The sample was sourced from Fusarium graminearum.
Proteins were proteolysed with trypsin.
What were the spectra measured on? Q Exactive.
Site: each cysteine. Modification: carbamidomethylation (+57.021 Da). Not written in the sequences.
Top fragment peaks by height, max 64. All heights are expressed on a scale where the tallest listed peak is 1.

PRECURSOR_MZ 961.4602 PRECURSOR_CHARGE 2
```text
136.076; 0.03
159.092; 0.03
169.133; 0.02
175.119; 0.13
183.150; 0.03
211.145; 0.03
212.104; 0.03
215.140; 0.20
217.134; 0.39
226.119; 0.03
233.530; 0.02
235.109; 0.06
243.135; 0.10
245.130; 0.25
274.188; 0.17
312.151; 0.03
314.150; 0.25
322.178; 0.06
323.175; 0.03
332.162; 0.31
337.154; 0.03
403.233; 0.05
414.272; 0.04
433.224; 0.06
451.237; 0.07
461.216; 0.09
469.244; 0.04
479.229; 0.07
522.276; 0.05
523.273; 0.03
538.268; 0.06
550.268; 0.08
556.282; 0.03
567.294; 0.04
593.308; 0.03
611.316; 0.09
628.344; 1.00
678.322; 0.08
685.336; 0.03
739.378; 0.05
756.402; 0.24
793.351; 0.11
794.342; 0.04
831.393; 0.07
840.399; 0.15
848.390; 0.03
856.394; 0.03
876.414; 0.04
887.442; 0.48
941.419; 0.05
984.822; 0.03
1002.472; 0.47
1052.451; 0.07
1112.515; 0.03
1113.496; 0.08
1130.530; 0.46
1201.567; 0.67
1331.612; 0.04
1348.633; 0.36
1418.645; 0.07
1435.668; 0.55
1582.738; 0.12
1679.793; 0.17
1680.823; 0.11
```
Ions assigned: 175.119: y1 | 274.188: y2 | 403.233: y3 | 628.344: y5 | 756.402: y6 | 887.442: y7 | 1002.472: y8 | 1130.530: y9 | 1201.567: y10 | 1348.633: y11 | 1435.668: y12 | 1582.738: y13 | 1679.793: y14 | 840.399: y14^2 | 243.135: b2 | 611.316: y5-17 | 739.378: y6-17 | 1112.515: y9-18 | 1113.496: y9-17 | 1331.612: y11-17 | 1418.645: y12-17 | 831.393: y14-18^2 | 322.178: b3-18 | 469.244: b4-18 | 556.282: b5-18 | 215.140: a2 | 183.150: int LP-28 | 211.145: int LP | 217.134: int PF-28 | 226.119: int QP | 235.109: int FS | 245.130: int PF | 314.150: int PFS-18 | 332.162: int PFS | 479.229: int PFSF | 550.268: int PFSFA
ID: ELPFSFAQDMQPQEVR
Confidence: firm
PTMs: none; Formula: C85H128N22O27S; Theoretical neutral mass: 1920.9040 Da; Mass error: +1.0 ppm; From protein: Uncharacterized protein (FUG_LOCUS343162, A0A2H3HU43); Taxon: Gibberella zeae; Residues whose order the peaks leave open: E1-L2, P12-Q13